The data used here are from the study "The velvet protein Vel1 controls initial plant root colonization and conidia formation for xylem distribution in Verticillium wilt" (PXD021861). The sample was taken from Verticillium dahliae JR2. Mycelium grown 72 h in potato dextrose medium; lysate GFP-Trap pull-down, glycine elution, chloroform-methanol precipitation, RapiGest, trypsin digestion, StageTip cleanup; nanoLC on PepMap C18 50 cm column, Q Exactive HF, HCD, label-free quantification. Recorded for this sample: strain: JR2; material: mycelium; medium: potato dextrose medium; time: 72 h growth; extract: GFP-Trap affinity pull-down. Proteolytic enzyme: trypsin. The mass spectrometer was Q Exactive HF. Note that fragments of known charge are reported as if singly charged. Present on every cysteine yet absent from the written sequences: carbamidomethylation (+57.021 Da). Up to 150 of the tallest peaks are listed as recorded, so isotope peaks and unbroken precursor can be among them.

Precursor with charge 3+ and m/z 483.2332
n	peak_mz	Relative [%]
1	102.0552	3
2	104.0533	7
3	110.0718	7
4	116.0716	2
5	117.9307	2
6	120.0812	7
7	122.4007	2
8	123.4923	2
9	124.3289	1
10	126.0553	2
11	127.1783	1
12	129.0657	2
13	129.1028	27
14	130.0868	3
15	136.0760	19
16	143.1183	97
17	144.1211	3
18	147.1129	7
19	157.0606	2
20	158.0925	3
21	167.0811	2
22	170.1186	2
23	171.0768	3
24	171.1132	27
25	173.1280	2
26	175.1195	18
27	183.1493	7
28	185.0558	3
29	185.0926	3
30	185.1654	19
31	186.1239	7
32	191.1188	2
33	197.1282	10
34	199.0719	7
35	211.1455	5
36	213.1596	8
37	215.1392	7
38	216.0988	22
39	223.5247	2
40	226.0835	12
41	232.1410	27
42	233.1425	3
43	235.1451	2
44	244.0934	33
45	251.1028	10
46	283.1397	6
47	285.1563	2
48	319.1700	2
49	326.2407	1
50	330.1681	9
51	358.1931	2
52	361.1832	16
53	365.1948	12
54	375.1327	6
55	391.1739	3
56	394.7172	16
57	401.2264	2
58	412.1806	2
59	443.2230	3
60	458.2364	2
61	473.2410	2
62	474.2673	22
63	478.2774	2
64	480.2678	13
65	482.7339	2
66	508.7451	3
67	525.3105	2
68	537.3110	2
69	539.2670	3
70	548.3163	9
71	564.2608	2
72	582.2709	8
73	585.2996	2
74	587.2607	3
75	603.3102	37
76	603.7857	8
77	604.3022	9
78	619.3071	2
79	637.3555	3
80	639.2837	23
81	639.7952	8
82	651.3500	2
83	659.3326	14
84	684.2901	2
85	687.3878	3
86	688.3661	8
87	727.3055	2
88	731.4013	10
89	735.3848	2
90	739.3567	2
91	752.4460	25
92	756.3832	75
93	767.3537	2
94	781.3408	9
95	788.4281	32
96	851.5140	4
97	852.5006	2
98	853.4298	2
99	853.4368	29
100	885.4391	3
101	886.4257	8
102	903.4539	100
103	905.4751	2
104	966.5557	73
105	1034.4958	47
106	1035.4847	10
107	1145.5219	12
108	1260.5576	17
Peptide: AVNEMN[Deamidated]GKEIEGR
How sure: 99%
Next best: none in contention
Modified residues: deamidation on N6
Formula: C58H98N18O23S
Calculated monoisotopic mass: 1446.6773 Da
Share of listed intensity explained: 51%
Bonds covered: 11 of 12
Protein match: RRM domain-containing protein (BJF96_g2511, A0A2J8FCL4)
Residues: 303-315
Order not fixed by the main ion series: A1-V2
Ion assignments:
ion	m/z
y(1)	175.1195
y(2)	232.1410
y(3)	361.1832
y(4)	474.2673
y(5)	603.3102
y(6)	731.4013
y(7)	788.4281
y(7)(2+)	394.7172
y(8)	903.4539
y(9)	1034.4958
y(10)(2+)	582.2709
b(2)	171.1132
b(3)	285.1563
y(1)-17	158.0925
y(5)-18	585.2996
y(8)-18	885.4391
y(8)-17	886.4257
y(8)-18(2+)	443.2230
y(9)-18(2+)	508.7451
y(10)-18	1145.5219
y(11)-17	1260.5576
a(2)	143.1183
int. GK	186.1239
int. NE-28	216.0988
int. NE-18	226.0835
int. NE	244.0934
int. NEM	375.1327
imm(E)	102.0552
imm(M)	104.0533
a(2) 13C	144.1211
y(2) 13C	233.1425